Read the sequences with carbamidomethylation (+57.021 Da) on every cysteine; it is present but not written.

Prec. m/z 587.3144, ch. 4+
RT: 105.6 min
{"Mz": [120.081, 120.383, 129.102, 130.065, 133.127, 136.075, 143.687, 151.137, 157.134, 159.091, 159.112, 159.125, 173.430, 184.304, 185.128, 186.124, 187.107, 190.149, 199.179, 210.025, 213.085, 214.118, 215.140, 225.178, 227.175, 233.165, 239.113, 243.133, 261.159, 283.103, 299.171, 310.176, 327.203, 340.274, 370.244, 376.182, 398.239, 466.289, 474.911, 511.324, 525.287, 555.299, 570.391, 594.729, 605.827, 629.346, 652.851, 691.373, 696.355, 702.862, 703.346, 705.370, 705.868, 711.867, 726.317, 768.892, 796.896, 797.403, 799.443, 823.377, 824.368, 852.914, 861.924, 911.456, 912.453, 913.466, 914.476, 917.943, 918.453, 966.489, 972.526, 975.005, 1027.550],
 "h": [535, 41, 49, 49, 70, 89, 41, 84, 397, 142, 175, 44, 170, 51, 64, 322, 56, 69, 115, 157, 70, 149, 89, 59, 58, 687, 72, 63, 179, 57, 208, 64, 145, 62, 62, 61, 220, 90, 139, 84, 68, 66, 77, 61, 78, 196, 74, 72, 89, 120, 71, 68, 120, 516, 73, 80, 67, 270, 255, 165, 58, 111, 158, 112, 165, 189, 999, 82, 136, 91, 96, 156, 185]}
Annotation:
| m/z | ion |
|---|---|
| 151.137 | y1 |
| 340.274 | y3 |
| 570.391 | y5 |
| 972.526 | y8 |
| 555.299 | y9(2+) |
| 605.827 | y10(2+) |
| 711.867 | y12(2+) |
| 474.911 | y12(3+) |
| 768.892 | y13(2+) |
| 797.403 | y14(2+) |
| 861.924 | y15(2+) |
| 918.453 | y16(2+) |
| 975.005 | y17(2+) |
| 185.128 | b2 |
| 299.171 | b3 |
| 398.239 | b4 |
| 511.324 | b5 |
| 133.127 | y1-H2O |
| 702.862 | y12-H2O(2+) |
| 703.346 | y12-NH3(2+) |
| 852.914 | y15-H2O(2+) |
| 966.489 | y17-NH3(2+) |
| 157.134 | a2 |
| 370.244 | a4 |
| 327.203 | INV internal |
| 159.091 | immonium W |
ID: AINVLLEGNPDTHSWEMVGK(+4.03)K(+4.03) (prob. 99%)
Formula: C103H156[2H]8N28O32S
Calculated monoisotopic mass: 2345.2289 Da
Precursor mass error: -0.2 ppm
Intensity explained: 35%
Cleavages seen: 14 of 20
Source protein: Ubiquitin-associated protein 2-like (UBAP2L, Q14157)
Position in protein: 82-102
Protein's organism: Homo sapiens
Measured neutral mass: 2345.228 Da
Residues the ladder does not order: A1-I2, P10-D11, S14-E16, M17-V18, G19-K20

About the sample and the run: The sample was sourced from Homo sapiens. Experimental condition: strain: HEK293T; material: cells; extract: FLAG pull-down of PP7-tagged RNA. Digestion was done with trypsin. Which instrument and fragmentation? Orbitrap Fusion and HCD.